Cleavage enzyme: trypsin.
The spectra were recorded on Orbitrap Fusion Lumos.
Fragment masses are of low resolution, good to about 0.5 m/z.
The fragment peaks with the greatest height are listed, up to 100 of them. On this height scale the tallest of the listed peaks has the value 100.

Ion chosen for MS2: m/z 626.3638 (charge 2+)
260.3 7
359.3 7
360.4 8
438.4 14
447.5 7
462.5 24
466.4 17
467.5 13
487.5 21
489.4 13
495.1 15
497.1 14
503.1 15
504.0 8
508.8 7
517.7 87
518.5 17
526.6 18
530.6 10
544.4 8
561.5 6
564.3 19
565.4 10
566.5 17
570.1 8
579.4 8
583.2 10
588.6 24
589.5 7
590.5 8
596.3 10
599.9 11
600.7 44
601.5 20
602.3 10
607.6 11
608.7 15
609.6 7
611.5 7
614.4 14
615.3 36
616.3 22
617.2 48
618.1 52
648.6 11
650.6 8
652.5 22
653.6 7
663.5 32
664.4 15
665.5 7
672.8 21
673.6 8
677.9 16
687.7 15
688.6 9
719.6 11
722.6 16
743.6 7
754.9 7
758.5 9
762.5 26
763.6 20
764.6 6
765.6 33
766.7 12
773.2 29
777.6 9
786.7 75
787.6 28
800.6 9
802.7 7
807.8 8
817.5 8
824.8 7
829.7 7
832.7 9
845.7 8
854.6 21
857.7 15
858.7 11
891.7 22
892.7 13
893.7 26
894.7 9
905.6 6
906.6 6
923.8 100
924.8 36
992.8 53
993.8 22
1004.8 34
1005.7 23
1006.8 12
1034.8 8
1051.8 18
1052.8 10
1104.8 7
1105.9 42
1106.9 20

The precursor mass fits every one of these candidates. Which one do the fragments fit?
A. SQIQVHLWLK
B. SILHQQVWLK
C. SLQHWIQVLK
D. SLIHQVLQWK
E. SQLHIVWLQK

Choose C, SLQHWIQVLK. Matched b and y fragment ions: 8 for A, 9 for B, 18 for C, 7 for D and 11 for E.

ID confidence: 99%
Fragment matches:
| m/z | ion |
|---|---|
| 260.3 | y2 |
| 438.4 | a4 |
| 462.5 | y7^2 |
| 466.4 | b4 |
| 487.5 | y4 |
| 526.6 | y8^2 |
| 583.2 | y9^2 |
| 600.7 | y5 |
| 601.5 | y5 iso1 |
| 617.2 | parent-18^2 |
| 652.5 | b5 |
| 653.6 | b5 iso1 |
| 765.6 | b6 |
| 766.7 | b6 iso1 |
| 786.7 | y6 |
| 787.6 | y6 iso1 |
| 893.7 | b7 |
| 894.7 | b7 iso1 |
| 923.8 | y7 |
| 924.8 | y7 iso1 |
| 992.8 | b8 |
| 993.8 | b8 iso1 |
| 1034.8 | y8-17 |
| 1051.8 | y8 |
| 1052.8 | y8 iso1 |
| 1105.9 | b9 |
| 1106.9 | b9 iso1 |